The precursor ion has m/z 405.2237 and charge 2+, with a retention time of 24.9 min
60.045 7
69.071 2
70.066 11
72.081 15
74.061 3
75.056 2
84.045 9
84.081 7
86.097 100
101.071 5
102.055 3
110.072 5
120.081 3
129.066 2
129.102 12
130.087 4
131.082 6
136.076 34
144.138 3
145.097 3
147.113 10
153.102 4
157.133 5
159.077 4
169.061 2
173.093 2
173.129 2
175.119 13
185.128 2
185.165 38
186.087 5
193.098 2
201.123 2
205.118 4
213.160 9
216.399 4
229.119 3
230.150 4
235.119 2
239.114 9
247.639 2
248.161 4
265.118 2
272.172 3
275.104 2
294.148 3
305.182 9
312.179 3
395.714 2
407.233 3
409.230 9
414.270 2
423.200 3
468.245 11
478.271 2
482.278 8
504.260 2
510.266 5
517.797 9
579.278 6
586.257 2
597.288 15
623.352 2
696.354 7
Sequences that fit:
#1 IVEYGTK (99%)
Elemental formula: C37H60N8O12 | Monoisotopic mass: 808.4331 Da | Error: -0.3 ppm | Share of listed intensity explained: 66% | Source protein: Transmembrane protein (Esi_0125_0015, D7FIZ6) | Observed mass: 808.433 Da
Peaks accounted for: y_1 +K 147.113; y_2 +T 248.161; y_3 +G 305.182; y_4 +Y 468.245; y_5 +E 597.288; y_6 +V 696.354; b_2 +IV 213.160; y_1-18 129.102; y_1-17 130.087; y_2-18 230.150; y_5-18 579.278; a_2 185.165; int(GT-28) 131.082; int(GT) 159.077; int(VE-28) 201.123; int(VE) 229.119; imm. V 72.081; imm. T 74.061; imm. E-18 84.045; imm. K-17 84.081; imm. L/I 86.097; imm. E 102.055; imm. Y 136.076

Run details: Proteins were cut into peptides with trypsin. Instrument = Q Exactive HF-X; fragmentation = HCD.